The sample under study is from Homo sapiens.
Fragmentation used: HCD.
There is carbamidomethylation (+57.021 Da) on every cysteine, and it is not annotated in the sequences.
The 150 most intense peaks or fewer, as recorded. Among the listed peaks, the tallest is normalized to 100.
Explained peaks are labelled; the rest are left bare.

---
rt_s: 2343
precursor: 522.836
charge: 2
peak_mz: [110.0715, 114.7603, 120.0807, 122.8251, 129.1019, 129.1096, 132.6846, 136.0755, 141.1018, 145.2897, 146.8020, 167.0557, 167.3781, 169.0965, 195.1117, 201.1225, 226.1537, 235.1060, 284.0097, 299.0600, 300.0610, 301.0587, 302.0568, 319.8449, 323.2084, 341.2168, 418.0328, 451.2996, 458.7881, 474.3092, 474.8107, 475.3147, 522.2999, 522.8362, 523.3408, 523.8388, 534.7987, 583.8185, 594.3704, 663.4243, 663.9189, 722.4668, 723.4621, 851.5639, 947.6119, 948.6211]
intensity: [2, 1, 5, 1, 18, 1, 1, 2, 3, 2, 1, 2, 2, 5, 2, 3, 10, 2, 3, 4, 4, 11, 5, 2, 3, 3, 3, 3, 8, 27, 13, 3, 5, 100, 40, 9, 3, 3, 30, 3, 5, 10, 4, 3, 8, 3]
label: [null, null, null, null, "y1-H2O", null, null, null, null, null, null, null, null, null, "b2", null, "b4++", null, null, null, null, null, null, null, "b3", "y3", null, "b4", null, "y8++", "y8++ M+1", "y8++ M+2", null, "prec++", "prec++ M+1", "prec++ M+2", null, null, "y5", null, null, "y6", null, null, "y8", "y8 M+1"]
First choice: PPKKPRPPK (0.98)
PTMs: none; Elemental formula: C49H85N15O10; Calculated mass: 1043.6604 Da; Matched intensity: 74%; From protein: SH3 domain-containing kinase-binding protein 1 (SH3KBP1, Q96B97); Protein positions: 399-407; Precursor neutral mass: 1043.657 Da; Residues whose order the peaks leave open: P5-R6, P7-K9